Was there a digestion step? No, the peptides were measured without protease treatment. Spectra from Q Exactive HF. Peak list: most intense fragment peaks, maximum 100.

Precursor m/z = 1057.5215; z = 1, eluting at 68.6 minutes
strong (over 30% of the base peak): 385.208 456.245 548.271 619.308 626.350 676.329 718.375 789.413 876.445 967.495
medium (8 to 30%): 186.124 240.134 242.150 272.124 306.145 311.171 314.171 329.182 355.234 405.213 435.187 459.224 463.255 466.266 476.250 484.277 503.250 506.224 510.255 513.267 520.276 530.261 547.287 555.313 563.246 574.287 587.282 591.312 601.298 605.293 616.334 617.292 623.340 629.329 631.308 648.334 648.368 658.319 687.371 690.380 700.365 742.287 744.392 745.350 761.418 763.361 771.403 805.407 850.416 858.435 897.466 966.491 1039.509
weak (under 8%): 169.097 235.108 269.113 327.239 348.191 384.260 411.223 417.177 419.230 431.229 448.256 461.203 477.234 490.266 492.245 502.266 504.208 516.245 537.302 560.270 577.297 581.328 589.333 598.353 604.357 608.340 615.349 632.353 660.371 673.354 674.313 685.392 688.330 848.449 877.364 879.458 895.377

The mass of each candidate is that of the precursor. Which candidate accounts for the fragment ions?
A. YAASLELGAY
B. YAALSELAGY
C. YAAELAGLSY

YAAELAGLSY, listed as C. Matched b and y fragment ions: 4 for A, 4 for B and 11 for C.

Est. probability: 99%
Fragment assignments: b2 (235.11); int. LAG (242.15); y2 (269.11); int. AAE (272.12); b3 (306.15); int. AEL (314.17); int. AGLS (329.18); int. LAGL (355.23); int. AAEL (385.21); b4 (435.19); y5-H2O (492.25); y5 (510.26); a5 (520.28); b5-H2O (530.26); b5 (548.27); a6 (591.31); b6-H2O (601.30); b6 (619.31); y6 (623.34); a7 (648.33); b7-H2O (658.32); b7 (676.33); a8 (761.42); b8-H2O (771.40); b8 (789.41); y8-H2O (805.41); a9 (848.45); b9-H2O (858.44); b9 (876.45); precursor-H2O (1039.51)